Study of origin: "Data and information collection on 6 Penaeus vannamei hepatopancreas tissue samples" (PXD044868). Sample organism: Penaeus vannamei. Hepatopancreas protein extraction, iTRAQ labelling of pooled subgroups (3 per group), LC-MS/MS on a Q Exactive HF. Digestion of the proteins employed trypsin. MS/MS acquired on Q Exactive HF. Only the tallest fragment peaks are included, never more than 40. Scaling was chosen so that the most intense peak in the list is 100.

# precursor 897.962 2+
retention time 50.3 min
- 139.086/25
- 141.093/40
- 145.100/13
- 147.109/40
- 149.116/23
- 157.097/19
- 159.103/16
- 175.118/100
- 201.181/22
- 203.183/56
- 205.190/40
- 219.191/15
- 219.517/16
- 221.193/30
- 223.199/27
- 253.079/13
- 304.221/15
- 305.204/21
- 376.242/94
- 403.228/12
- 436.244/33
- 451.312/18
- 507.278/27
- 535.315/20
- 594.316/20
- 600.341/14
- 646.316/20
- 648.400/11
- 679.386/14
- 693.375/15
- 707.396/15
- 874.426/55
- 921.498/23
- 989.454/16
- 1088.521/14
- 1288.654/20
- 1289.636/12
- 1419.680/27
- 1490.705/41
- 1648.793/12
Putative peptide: (+304.21)-AMSLVDVENEIDR
Conf.: firm
PTMs: an iTRAQ 8-plex tag on the N-terminus
Share of listed intensity explained: 30%
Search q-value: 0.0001
Protein's organism: Penaeus vannamei
Measured neutral mass: 1793.909 Da
Residues the ladder does not order: V7-E8, N9-E10, I11-D12
Fragment annotation:
175.12 → y1
403.23 → y3
594.32 → b3
646.32 → y5
707.40 → b4
874.43 → y7
921.50 → b6
989.45 → y8
1088.52 → y9
1288.65 → y11
1419.68 → y12